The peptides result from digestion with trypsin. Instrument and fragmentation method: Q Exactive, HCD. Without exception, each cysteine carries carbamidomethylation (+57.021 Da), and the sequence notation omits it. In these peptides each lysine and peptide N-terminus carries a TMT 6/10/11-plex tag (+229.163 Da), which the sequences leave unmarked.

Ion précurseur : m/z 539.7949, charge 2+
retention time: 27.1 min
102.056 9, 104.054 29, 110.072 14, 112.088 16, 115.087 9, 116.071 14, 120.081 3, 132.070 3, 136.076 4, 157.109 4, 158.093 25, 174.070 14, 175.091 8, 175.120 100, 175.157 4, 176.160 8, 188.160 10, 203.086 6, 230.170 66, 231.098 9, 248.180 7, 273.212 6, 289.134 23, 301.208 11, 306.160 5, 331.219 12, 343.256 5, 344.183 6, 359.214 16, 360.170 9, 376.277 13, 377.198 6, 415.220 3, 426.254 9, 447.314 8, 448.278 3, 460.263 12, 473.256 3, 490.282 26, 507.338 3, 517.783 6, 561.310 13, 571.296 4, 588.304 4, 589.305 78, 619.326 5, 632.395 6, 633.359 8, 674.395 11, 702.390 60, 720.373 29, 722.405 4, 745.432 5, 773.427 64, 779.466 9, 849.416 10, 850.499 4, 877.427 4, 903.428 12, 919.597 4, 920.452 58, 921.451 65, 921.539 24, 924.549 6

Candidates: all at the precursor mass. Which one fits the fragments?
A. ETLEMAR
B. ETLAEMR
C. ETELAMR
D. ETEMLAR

C, sequence ETELAMR.

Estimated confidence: 99%
Peak labels:
y1	175.120
y2	306.160
y3	377.198
y4	490.282
y5	619.326
y6	720.373
b1	359.214
b2	460.263
b3	589.305
b4	702.390
b5	773.427
y1-H2O	157.109
y1-NH3	158.093
y2-NH3	289.134
y3-NH3	360.170
y4-NH3	473.256
b3-H2O	571.296
a1	331.219
a3	561.310
a4	674.395
a5	745.432
AM-CO internal	175.091
AM internal	203.086
TE internal	231.098
TEL internal	344.183
TELA internal	415.220
E immonium	102.056
M immonium	104.054
R-NH3 immonium	112.088
cleaved tag	230.170